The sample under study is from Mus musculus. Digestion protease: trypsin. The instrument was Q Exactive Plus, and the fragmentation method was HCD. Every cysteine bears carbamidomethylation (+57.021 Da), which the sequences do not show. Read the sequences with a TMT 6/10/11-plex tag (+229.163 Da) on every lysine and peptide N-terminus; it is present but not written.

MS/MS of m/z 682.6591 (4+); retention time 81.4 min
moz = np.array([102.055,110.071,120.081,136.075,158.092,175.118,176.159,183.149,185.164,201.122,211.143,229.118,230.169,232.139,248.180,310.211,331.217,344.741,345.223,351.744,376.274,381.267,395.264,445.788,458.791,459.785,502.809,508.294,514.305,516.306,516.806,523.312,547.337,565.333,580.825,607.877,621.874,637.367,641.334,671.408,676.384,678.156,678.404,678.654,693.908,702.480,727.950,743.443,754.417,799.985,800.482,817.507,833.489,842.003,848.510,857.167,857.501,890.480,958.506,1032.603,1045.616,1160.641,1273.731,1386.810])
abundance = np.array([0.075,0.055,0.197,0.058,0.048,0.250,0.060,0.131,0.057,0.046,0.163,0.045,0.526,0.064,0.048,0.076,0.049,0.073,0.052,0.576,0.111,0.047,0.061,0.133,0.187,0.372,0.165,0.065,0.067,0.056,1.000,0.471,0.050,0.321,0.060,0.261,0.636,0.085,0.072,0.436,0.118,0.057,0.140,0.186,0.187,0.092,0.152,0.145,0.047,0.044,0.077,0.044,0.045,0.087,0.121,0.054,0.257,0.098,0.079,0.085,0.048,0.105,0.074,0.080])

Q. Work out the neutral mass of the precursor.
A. 2726.607 Da, which is the difference m/z − 1.00728 multiplied by 4.

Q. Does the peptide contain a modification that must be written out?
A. Modifications to report: none.

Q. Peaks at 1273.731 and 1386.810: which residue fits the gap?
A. Measured gap 113.079 versus residue mass 113.084: a match to leucine or isoleucine (L/I).

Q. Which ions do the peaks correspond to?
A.
102.06  immonium E
158.09  y1-NH3
175.12  y1
183.15  int. PL-CO
201.12  int. ID-CO
211.14  int. PL
229.12  int. ID
230.17  cleaved tag
232.14  y2
310.21  int. PLV
331.22  b1
344.74  b2(2+)
345.22  y3
351.74  y4(2+)
395.26  b3(2+)
458.79  y6(2+)
459.79  b4(2+)
508.29  b5-NH3(2+)
514.31  y7-H2O(2+)
516.81  b5(2+)
523.31  y7(2+)
565.33  b6(2+)
580.83  y8(2+)
621.87  b7(2+)
637.37  y9(2+)
671.41  b8(2+)
678.16  p-H2O(4+)
678.40  p-NH3(4+)
678.65  p-NH3(4+)+i
693.91  y10(2+)
702.48  y4
727.95  b9(2+)
743.44  y11(2+)
799.99  y12(2+)
800.48  y5-NH3
817.51  y5
833.49  b11-NH3(2+)
842.00  b11(2+)
848.51  y13(2+)
1032.60  b5
1045.62  y7
1160.64  y8
1273.73  y9
1386.81  y10

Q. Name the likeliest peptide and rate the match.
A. TKTENPLVLIDEVDKIGR (very high, 99%)

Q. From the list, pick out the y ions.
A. y1, y2, y3, y4, y5, y6, y7, y8, y9, y10, y11, y12 and y13.

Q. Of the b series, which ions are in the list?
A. b1, b2, b3, b4, b5, b6, b7, b8, b9 and b11.

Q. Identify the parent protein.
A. Lon protease homolog, mitochondrial (Lonp1, Q8CGK3), residues 569 to 586.

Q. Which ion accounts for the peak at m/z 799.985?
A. The peak at m/z 799.985 is y12(2+): the last 12 residues (LVLIDEVDKIGR), charge 2+.